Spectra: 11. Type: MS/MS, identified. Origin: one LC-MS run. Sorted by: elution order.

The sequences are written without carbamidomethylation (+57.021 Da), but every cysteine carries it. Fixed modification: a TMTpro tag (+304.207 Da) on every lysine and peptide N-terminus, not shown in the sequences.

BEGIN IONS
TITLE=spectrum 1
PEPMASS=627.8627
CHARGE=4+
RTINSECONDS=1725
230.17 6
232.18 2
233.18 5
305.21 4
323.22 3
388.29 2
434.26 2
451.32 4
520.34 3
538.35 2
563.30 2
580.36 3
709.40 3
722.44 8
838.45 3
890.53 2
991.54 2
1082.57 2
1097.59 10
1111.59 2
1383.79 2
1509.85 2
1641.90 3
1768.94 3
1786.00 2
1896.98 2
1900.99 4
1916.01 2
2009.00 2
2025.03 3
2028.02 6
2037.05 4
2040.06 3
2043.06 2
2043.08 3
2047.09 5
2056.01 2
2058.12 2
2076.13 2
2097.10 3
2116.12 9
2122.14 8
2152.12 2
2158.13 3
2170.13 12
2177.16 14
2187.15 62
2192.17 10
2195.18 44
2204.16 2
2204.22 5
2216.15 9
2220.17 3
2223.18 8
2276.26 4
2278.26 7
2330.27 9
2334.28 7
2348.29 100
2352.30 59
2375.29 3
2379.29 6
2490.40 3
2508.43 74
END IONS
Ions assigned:
ion	m/z
y1	451.32
y2	580.36
y3	709.40
y4	838.45
b1	434.26
b2	563.30
b9	2058.12
precursor	2508.43
cleaved tag	305.21
Possible peptides:
#1 EEKENKEEEK (high, 90%)
PTMs: only the fixed ones
Molecular formula: C84[13C]28H186N18[15N]8O36
Bonds covered: 6 of 9
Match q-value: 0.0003
Residues the ladder does not order: K3-K6

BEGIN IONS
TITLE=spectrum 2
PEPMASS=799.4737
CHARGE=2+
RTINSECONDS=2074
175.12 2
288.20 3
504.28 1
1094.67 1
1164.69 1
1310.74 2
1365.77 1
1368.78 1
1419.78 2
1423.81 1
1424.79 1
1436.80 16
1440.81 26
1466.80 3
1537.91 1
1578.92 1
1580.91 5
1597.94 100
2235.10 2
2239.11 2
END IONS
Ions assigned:
ion	m/z
y1	175.12
y2	288.20
y4	504.28
y7	1164.69
b4	1094.67
b6	1310.74
precursor	1597.94
Possible peptides:
#1 EKVESELR (high, 85%)
#2 something else (very low, 15%)
PTMs: only the fixed ones
Molecular formula: C57[13C]14H122N14[15N]4O22
Bonds covered: 4 of 7
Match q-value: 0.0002
Residues the ladder does not order: K2-E4, S5-E6

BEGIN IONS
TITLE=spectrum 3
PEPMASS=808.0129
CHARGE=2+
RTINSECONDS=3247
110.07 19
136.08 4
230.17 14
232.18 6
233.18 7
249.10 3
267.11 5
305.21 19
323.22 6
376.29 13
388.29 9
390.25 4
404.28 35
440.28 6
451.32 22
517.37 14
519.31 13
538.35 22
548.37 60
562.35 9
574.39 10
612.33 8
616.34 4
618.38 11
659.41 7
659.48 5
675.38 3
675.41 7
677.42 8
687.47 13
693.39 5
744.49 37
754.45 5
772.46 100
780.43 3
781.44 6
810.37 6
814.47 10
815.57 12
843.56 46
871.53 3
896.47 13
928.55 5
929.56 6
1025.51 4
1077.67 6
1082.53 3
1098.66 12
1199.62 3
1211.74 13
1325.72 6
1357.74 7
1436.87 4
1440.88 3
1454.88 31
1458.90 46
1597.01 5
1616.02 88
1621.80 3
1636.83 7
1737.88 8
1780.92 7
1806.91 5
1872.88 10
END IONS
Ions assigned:
ion	m/z
y1	451.32
y2	538.35
y3	675.41
y4	772.46
y5	871.53
y6	928.55
y8	1098.66
y9	1211.74
b1	404.28
b2	517.37
b3	574.39
b4	687.47
b5	744.49
b6	843.56
b8	1077.67
y4-18	754.45
a1	376.29
a4	659.48
a6	815.57
immonium H	110.07
cleaved tag	305.21
y6 iso1	929.56
Possible peptides:
#1 VIGLGVPHSK (very high, 99%)
PTMs: only the fixed ones
Molecular formula: C62[13C]14H129N15[15N]4O18
Bonds covered: 9 of 9
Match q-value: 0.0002
Residues the ladder does not order: none

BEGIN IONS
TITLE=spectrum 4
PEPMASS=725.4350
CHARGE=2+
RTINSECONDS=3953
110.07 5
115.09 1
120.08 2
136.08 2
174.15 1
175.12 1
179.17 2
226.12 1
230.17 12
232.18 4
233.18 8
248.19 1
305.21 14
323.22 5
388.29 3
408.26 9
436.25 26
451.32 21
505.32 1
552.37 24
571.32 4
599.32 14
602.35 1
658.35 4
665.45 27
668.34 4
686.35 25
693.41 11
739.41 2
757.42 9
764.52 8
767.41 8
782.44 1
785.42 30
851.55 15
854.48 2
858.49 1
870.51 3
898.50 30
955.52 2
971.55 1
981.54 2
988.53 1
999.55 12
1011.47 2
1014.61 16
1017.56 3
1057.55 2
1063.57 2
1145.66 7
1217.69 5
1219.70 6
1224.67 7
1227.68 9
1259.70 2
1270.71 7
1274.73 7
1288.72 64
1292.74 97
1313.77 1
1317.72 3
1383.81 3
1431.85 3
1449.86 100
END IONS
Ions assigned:
ion	m/z
y1	451.32
y2	552.37
y3	665.45
y4	764.52
y5	851.55
y6	1014.61
b1	436.25
b2	599.32
b3	686.35
b4	785.42
b5	898.50
b6	999.55
b3-18	668.34
b4-18	767.41
b6-18	981.54
a1	408.26
a2	571.32
a3	658.35
a4	757.42
a5	870.51
a6	971.55
precursor	1449.86
immonium Y	136.08
cleaved tag	305.21
Possible peptides:
#1 MYSVLTK (very high, 99%)
PTMs: only the fixed ones
Molecular formula: C54[13C]14H114N10[15N]4O17S
Bonds covered: 6 of 6
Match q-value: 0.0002
Residues the ladder does not order: none

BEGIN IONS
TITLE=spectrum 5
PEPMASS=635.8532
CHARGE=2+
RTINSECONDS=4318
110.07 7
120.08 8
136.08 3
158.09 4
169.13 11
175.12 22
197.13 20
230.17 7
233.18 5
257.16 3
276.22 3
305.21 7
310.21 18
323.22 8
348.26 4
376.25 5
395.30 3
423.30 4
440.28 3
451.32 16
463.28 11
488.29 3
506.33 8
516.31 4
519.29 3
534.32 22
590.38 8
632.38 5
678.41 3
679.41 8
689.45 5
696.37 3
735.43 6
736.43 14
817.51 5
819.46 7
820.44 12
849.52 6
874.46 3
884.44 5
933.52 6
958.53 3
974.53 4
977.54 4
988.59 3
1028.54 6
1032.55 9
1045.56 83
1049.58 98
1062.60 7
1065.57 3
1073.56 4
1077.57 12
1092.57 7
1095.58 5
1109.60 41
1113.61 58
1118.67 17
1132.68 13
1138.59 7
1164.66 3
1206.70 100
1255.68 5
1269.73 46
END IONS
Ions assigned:
ion	m/z
y1	175.12
y7	819.46
b3	696.37
b5	884.44
y1-17	158.09
y2-17	257.16
b2-64	519.29
b3-64	632.38
b5-64	820.44
b6-64	933.52
cleaved tag	305.21
Possible peptides:
#1 M[Oxidation]MLMGLVR (high, 90%)
PTMs: oxidation on M1
Molecular formula: C48[13C]7H100N12[15N]2O13S3
Bonds covered: 4 of 7
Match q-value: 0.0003
Residues the ladder does not order: M2-L3, M4-G5, L6-V7

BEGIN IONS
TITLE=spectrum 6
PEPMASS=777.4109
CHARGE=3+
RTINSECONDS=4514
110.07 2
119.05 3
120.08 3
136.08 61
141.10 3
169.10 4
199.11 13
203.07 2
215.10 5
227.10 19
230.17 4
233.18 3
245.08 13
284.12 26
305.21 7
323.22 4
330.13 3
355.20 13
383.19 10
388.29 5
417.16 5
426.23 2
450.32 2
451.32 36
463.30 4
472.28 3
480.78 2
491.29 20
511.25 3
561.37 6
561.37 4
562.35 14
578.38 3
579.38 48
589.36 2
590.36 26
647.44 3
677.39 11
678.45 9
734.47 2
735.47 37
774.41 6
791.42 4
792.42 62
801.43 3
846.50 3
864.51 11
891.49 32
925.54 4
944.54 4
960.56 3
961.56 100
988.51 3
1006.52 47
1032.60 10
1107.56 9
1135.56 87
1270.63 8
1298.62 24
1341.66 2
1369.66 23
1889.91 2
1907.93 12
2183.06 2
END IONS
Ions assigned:
ion	m/z
y1	451.32
y2	579.38
y3	678.45
y4	735.47
y5	864.51
y6	961.56
y7	1032.60
b1	491.29
b2	590.36
b3	677.39
b4	792.42
b5	891.49
b6	1006.52
b7	1135.56
b8	1298.62
b9	1369.66
y2-18	561.37
y2-17	562.35
y5-18	846.50
y6-17	944.54
y6-18^2	472.28
b4-18	774.41
b6-18	988.51
a1	463.30
a7	1107.56
a8	1270.63
a9	1341.66
int AP-28	141.10
int AP	169.10
int PE-28	199.11
int SD	203.07
int DV	215.10
int PE	227.10
int DE	245.08
int PEG	284.12
int DVD	330.13
int PEGV	383.19
int SDVD	417.16
int PEGVQ	511.25
immonium Y	136.08
cleaved tag	305.21
Possible peptides:
#1 WVSDVDEYAPEGVQK (very high, 99%)
PTMs: only the fixed ones
Molecular formula: C93[13C]14H162N20[15N]4O33
Bonds covered: 14 of 14
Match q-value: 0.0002
Residues the ladder does not order: none

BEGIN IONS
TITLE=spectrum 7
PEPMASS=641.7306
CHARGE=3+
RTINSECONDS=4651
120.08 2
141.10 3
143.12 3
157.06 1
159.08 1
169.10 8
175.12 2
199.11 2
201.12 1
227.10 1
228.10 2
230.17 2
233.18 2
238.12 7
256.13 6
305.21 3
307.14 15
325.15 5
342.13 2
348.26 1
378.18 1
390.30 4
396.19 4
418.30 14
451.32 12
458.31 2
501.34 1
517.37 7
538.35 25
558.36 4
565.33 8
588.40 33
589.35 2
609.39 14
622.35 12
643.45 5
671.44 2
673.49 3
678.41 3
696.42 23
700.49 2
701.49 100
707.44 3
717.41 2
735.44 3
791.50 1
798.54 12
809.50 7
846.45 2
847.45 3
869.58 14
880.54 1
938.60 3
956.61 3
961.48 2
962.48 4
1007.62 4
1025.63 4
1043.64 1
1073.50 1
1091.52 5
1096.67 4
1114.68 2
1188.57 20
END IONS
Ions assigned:
ion	m/z
y1	451.32
y2	538.35
y3	609.39
y4	696.42
y5	809.50
y6	880.54
b1	418.30
b2	517.37
b3	588.40
b4	701.49
b5	798.54
b6	869.58
b7	956.61
b8	1043.64
b9	1114.68
y4-18	678.41
y5-18	791.50
b7-18	938.60
b8-18	1025.63
b9-18	1096.67
a1	390.30
a4	673.49
int PA-28	141.10
int AS	159.08
int PA	169.10
int LS	201.12
int PAS-18	238.12
int PAS	256.13
cleaved tag	305.21
Possible peptides:
#1 IVALPASSALSASK (very high, 99%)
PTMs: only the fixed ones
Molecular formula: C74[13C]14H153N17[15N]4O25
Bonds covered: 13 of 13
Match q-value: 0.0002
Residues the ladder does not order: none
Looks chimeric with: IM[Oxidation]GIPEDEQMGLLR (3+), giving y1 175.12, y4 458.31, b2 565.33, y5 589.35, b3 622.35, y6 717.41, b4 735.44, y7 846.45, y8 961.48

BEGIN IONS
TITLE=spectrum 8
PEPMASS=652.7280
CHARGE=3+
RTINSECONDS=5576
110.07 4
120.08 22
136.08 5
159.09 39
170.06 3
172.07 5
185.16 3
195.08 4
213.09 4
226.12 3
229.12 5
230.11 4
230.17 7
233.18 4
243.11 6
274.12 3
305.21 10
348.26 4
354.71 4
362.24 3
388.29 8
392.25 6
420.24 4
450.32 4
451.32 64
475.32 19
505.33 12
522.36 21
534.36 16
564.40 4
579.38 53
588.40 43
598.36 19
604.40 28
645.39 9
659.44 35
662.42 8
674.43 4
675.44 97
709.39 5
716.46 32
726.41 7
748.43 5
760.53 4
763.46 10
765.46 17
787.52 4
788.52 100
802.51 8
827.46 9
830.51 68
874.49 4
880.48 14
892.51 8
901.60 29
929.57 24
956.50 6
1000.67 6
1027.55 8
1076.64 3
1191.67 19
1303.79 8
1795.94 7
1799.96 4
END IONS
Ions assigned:
ion	m/z
y1	451.32
y2	598.36
y3	726.41
y4	827.46
y5	956.50
b1	392.25
b2	505.33
b3	604.40
b4	675.44
b5	788.52
b6	901.60
b7	1000.67
y2-64	534.36
y3-64	662.42
y3-17	709.39
y4-64	763.46
y5-64	892.51
a5	760.53
cleaved tag	305.21
Possible peptides:
#1 SLVALLVETQM[Oxidation]K (very high, 99%)
PTMs: oxidation on M11
Molecular formula: C75[13C]14H156N16[15N]4O25S
Bonds covered: 11 of 11
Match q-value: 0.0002
Residues the ladder does not order: none

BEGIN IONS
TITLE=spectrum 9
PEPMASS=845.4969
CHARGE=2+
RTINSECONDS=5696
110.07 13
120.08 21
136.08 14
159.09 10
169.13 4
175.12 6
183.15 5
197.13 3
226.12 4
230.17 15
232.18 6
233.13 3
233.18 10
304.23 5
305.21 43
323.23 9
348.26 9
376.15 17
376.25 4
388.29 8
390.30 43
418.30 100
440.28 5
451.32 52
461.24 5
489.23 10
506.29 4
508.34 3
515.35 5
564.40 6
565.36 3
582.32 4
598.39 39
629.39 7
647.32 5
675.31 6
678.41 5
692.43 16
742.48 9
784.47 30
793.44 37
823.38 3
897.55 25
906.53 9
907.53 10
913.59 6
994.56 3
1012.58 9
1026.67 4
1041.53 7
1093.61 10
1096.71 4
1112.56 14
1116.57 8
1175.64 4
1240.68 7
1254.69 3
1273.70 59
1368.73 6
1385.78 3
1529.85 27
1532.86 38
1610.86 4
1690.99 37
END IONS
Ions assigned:
ion	m/z
y1	451.32
y2	598.39
y3	784.47
y4	897.55
y5	1012.58
y6	1175.64
b1	418.30
b2	515.35
b3	678.41
b4	793.44
b5	906.53
y5-18	994.56
y7-18	1254.69
a1	390.30
int PYD	376.15
int PYDL	489.23
int PYDLW	675.31
immonium F	120.08
immonium Y	136.08
immonium W	159.09
cleaved tag	305.21
b5 iso1	907.53
Possible peptides:
#1 LPYDLWFK (very high, 99%)
PTMs: only the fixed ones
Molecular formula: C72[13C]14H126N12[15N]4O18
Bonds covered: 7 of 7
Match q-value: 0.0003
Residues the ladder does not order: none

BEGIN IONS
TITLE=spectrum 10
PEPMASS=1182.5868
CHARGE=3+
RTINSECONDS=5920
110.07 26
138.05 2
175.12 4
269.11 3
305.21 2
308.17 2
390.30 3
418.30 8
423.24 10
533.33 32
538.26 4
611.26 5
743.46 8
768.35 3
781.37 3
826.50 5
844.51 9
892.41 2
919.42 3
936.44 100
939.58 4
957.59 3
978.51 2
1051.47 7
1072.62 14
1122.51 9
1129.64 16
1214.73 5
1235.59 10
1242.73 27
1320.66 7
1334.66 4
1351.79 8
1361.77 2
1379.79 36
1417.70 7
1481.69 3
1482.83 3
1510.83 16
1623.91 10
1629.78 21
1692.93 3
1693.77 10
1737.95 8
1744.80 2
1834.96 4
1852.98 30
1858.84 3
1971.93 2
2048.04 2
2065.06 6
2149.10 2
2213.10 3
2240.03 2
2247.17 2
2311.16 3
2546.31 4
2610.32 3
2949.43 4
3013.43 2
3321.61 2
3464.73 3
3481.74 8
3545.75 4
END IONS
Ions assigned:
ion	m/z
y1	175.12
y3	423.24
y4	538.26
y6	768.35
y8	936.44
y9	1051.47
y10	1122.51
y11	1235.59
y12	1334.66
y13	1481.69
y15	1693.77
y27	3013.43
b1	418.30
b2	533.33
b4	743.46
b5	844.51
b6	957.59
b7	1072.62
b8	1129.64
b9	1242.73
b10	1379.79
b11	1510.83
b12	1623.91
b13	1737.95
b14	1852.98
b16	2065.06
b18	2311.16
b21	2610.32
y8-17	919.42
y13-64	1417.70
y15-64	1629.78
y16-64	1744.80
y17-64	1858.84
y18-64	1971.93
y20-64	2240.03
y27-64	2949.43
b5-18	826.50
b6-18	939.58
b10-18	1361.77
b14-18	1834.96
b16-17	2048.04
b18-64	2247.17
b21-64	2546.31
a1	390.30
a9	1214.73
a10	1351.79
a11	1482.83
precursor	3545.75
int HM	269.11
int GLH	308.17
immonium H	110.07
cleaved tag	305.21
Possible peptides:
#1 IDPLTLDGLHMLNDPDM[Oxidation]VLADPATEDTFR (very high, 99%)
PTMs: oxidation on M17
Molecular formula: C148[13C]7H246N36[15N]2O52S2
Bonds covered: 23 of 28
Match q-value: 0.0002
Residues the ladder does not order: P3-L4, P15-D16, P22-A23, T24-E25, T27-F28

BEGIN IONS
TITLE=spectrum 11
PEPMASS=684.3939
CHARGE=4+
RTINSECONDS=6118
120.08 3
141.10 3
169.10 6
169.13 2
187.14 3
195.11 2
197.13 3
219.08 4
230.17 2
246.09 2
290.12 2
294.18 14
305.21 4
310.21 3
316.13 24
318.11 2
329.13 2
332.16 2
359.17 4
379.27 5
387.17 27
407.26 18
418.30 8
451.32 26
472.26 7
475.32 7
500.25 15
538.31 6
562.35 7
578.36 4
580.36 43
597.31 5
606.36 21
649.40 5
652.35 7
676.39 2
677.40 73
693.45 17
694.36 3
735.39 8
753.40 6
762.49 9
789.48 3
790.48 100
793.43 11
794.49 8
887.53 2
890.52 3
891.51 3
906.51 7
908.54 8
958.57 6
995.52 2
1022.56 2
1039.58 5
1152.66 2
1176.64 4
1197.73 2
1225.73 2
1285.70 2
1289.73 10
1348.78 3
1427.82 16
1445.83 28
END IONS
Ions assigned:
ion	m/z
y1	451.32
y2	580.36
y3	693.45
y4	794.49
y5	908.54
y6	1039.58
y7	1152.66
y9	1348.78
y10	1445.83
b1	418.30
b2	475.32
b3	606.36
b4	677.40
b5	790.48
b6	887.53
b7	958.57
b9	1176.64
b10	1289.73
y2-18	562.35
y5-18	890.52
y5-17	891.51
y6-17	1022.56
y10-18	1427.82
b10-64	1225.73
a3	578.36
a4	649.40
a5	762.49
int PA-28	141.10
int PA	169.10
int PV-28	169.13
int PP	195.11
int PV	197.13
int AM[Oxidation]	219.08
int MN	246.09
int AM[Oxidation]A	290.12
int PPV	294.18
int PVI	310.21
int PAM[Oxidation]	316.13
int M[Oxidation]AI	332.16
int IMN	359.17
int PAM[Oxidation]A	387.17
int IPPV	407.26
int PAM[Oxidation]AI	500.25
int PPVIM	538.31
int PAM[Oxidation]AIP	597.31
int PPVIMN	652.35
cleaved tag	305.21
Possible peptides:
#1 IGMAIPAM[Oxidation]AIPPVIMNTLEK (very high, 99%)
PTMs: oxidation on M8
Molecular formula: C111[13C]14H214N24[15N]4O32S3
Bonds covered: 17 of 19
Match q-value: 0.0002
Residues the ladder does not order: M8-A9, P12-V13

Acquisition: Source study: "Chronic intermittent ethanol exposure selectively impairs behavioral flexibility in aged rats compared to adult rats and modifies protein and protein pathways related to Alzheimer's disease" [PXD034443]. The biological material was derived from Rattus norvegicus. Experimental condition: material: hippocampus; time: aged (70 weeks old at start); tmt mix: ethanol gavage and water gavage rats; fraction: 20. Digestion: trypsin. Spectra were acquired on Q Exactive HF.